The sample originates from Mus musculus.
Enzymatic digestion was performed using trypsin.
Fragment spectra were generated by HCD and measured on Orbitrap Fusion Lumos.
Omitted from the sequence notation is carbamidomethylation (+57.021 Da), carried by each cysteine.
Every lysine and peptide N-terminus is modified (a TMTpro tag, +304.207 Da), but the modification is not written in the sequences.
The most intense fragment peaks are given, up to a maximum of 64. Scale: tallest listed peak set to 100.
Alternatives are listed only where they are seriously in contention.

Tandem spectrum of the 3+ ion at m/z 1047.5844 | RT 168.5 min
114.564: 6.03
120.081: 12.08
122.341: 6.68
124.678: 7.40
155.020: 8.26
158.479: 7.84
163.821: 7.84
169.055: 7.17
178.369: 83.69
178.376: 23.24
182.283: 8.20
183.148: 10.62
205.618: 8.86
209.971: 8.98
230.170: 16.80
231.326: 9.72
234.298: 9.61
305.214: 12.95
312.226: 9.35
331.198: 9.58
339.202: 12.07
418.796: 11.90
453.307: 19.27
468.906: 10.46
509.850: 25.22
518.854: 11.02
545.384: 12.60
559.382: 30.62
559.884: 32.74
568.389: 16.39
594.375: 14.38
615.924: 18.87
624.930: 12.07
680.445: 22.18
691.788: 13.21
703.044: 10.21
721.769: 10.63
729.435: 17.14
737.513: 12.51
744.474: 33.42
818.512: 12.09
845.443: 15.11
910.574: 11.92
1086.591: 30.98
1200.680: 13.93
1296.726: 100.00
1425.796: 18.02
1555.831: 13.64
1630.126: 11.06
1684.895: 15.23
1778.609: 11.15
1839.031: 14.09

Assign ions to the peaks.
- 305.214: intact tag
- 339.202: int. QPL
- 418.796: b2(2+)
- 453.307: b3-H3PO4(2+)
- 509.850: b4-H3PO4(2+)
- 559.382: b5-H3PO4(2+)
- 559.884: b5-H3PO4(2+) isotope
- 615.924: b6-H3PO4(2+)
- 680.445: b7-H3PO4(2+)
- 729.435: b7(2+)
- 737.513: b1
- 744.474: b8-H3PO4(2+)
- 845.443: y8
- 1086.591: y11
- 1296.726: y13
- 1555.831: y15

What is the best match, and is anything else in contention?
KVS[+79.9663]LVLEQMQPLGALAGQAELTR
Certainty: confident, 99%
Other candidates: none close

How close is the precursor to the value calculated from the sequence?
Referenced to the computed m/z of 1047.5848, the error is -0.4 ppm.